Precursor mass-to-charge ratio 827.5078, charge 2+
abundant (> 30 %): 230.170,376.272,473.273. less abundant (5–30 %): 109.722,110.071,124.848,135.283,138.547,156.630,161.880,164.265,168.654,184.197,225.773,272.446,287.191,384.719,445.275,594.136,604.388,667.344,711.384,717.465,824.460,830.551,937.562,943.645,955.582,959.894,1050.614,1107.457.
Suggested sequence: [TMT6plex]-GWHTILIVEK[TMT6plex] (confident, 99%)
PTMs: a TMT 6/10/11-plex tag on the N-terminus and a TMT 6/10/11-plex tag on K10
Monoisotopic mass: 1653.0020 Da
Error: -0.6 ppm
Bonds covered: 7 of 9
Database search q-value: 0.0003
Protein: Serine/threonine-protein kinase Nek9 (NEK9, Q8TD19)
Species: Homo sapiens
Marked peaks:
376.272: y1
604.388: y3
717.465: y4
830.551: y5
943.645: y6
287.191: b1
473.273: b2
711.384: b4
824.460: b5
937.562: b6
1050.614: b7
445.275: a2
110.071: imm(H)
230.170: intact tag

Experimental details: The analysed material came from Homo sapiens. Conditions of this sample: material: lysate mix of HEK293, K-562, HepG2 cells and placenta; method: kinobeads pull-down, TMT labelled. The peptides come from proteins digested with trypsin.